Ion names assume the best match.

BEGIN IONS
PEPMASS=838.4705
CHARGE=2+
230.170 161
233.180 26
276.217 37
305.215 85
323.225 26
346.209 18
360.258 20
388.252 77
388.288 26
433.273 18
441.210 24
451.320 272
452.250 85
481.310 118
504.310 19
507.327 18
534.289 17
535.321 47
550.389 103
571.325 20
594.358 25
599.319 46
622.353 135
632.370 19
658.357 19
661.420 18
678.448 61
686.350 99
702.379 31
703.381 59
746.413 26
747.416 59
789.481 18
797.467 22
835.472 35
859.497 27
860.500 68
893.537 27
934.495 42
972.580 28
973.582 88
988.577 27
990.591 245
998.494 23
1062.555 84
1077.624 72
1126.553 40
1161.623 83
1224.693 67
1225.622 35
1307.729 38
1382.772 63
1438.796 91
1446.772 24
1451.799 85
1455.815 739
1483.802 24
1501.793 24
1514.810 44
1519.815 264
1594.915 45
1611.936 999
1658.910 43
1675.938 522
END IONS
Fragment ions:
m/z 451.320: y1 +K(tmtpro)
m/z 550.389: y2 +V
m/z 678.448: y3 +Q
m/z 893.537: y5 +SQ
m/z 990.591: y6 +P
m/z 1077.624: y7 +S
m/z 1224.693: y8 +F
m/z 452.250: b1 +(tmtpro)-M(ox)
m/z 599.319: b2 +F
m/z 686.350: b3 +S
m/z 998.494: b6 +PSQ
m/z 1126.553: b7 +Q
m/z 1225.622: b8 +V
m/z 661.420: y3-17
m/z 789.481: y4-17
m/z 972.580: y6-18
m/z 535.321: b2-64
m/z 622.353: b3-64
m/z 934.495: b6-64
m/z 1062.555: b7-64
m/z 1161.623: b8-64
m/z 571.325: a2
m/z 658.357: a3
m/z 1675.938: parent
m/z 441.210: int. PSQQ
m/z 305.215: cleaved tag
Match: (tmtpro)-M(ox)FSPSQQVK(tmtpro) - almost certain
PTMs: a TMTpro tag on the N-terminus, oxidation on M1 and a TMTpro tag on K9
Molecular formula: C62[13C]14H124N14[15N]4O21S
Precursor mass error: +0.3 ppm
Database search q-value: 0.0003
Protein: Pleckstrin homology domain-containing family A member 7 isoform X1 (PLEKHA7, A0A9F5N3U3)
Species: Python bivittatus
Measured neutral mass: 1674.926 Da
Residues whose order the peaks leave open: S5-Q6

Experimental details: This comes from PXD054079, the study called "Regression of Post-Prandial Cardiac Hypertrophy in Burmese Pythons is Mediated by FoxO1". The sample originates from Python bivittatus. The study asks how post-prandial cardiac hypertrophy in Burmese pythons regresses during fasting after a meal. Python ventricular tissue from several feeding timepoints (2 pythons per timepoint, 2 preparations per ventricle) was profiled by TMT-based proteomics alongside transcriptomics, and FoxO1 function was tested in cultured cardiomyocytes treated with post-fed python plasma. Conditions of this sample: material: heart ventricle tissue; mixed: pooled feeding timepoints (TMT multiplex). Proteins were digested with trypsin. The mass spectrometer was Q Exactive HF-X. The peak lists were processed by MaxQuant, which moves fragments of known charge to their 1+ m/z.